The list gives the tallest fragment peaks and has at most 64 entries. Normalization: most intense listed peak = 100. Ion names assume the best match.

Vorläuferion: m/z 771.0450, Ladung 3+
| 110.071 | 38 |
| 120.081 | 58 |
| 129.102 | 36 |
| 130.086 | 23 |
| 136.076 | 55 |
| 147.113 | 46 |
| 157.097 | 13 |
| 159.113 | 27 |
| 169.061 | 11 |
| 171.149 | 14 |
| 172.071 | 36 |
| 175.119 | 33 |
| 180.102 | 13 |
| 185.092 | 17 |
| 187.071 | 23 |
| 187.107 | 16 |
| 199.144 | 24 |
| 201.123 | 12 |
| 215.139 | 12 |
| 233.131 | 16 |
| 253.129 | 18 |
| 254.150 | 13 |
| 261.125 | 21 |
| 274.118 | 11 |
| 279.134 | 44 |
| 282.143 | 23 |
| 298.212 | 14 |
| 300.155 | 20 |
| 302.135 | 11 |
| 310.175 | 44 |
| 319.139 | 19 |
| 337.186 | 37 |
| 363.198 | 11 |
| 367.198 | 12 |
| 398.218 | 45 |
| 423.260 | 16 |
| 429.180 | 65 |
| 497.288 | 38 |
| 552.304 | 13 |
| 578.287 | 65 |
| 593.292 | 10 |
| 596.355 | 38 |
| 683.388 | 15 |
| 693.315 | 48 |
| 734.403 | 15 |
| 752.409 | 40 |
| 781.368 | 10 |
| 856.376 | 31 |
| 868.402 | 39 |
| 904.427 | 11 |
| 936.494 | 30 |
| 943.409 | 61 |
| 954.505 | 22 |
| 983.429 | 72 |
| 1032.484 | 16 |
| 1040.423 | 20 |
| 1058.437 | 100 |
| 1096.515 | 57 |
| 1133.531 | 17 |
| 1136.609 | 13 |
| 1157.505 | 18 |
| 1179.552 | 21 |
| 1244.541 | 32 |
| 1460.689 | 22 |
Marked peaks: imm H (110.071), imm F (120.081), imm Y (136.076), internal-SP-CO (157.097), internal-VS-CO (159.113), internal-VV-CO (171.149), y1 (175.119), internal-SP (185.092), internal-VS (187.107), internal-VV (199.144), internal-SI (201.123), internal-SVD (302.135), y3 (363.198), b3 (398.218), b4 (497.288), y5 (578.287), b5 (596.355), b6 (683.388), y6 (693.315), b7-H2O (752.409), y7 (856.376), b9-H2O (936.494), y8 (943.409), b9 (954.505), y9-H2O (1040.423), y9 (1058.437), b11-H2O (1136.609), y10 (1157.505), y11 (1244.541)
Candidate peptides:
  FIHVVSSPSISVDSYDTNSTR (prob. 0.99)
Monoisotopic mass: 2310.1128 Da
Error: +0.2 ppm
Intensity explained: 52%
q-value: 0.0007
Observed mass: 2310.113 Da
Order not fixed by the main ion series: F1-H3, S7-S9, T17-N18, S19-T20

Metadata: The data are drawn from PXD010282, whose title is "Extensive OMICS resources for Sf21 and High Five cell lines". Species listed for the study: Spodoptera frugiperda and Trichoplusia ni. Experimental condition: strain: Sf21; material: cells; extract: tryptic peptides, high pH reversed-phase prefractionated; method: MaxQuant Andromeda peak list, HCD FTMS. The protease used was trypsin. Peaks come from MaxQuant's processed lists, in which most multiply charged fragments are given as 1+.